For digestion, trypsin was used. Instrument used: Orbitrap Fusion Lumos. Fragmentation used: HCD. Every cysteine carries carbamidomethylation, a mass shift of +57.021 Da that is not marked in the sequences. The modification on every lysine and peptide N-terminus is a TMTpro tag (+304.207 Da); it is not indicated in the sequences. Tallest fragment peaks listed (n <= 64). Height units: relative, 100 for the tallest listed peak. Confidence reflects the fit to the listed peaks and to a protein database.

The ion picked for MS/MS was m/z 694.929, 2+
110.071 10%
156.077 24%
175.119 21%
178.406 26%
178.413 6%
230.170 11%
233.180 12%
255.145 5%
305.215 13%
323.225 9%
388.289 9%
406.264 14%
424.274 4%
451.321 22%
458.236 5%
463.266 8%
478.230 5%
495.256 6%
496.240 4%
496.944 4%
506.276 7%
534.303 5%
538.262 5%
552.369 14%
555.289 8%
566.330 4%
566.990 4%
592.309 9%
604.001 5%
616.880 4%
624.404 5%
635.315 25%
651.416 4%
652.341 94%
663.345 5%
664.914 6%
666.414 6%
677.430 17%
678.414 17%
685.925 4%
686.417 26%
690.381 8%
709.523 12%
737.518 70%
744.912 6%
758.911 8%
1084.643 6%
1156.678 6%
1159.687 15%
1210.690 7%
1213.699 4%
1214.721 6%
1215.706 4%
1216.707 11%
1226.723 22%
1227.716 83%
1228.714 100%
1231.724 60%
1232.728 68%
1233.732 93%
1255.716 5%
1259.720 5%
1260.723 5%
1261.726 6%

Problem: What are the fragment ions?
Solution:
175.119	y1
305.215	intact tag
458.236	y4
478.230	internal PPPGE
538.262	y5-NH3
555.289	y5
635.315	y6-NH3
652.341	y6
685.925	parent-H2O 2+
686.417	parent-NH3 2+
709.523	a1
737.518	b1

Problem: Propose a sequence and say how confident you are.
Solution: KPPPGER
Confidence in the match: highly likely, 95%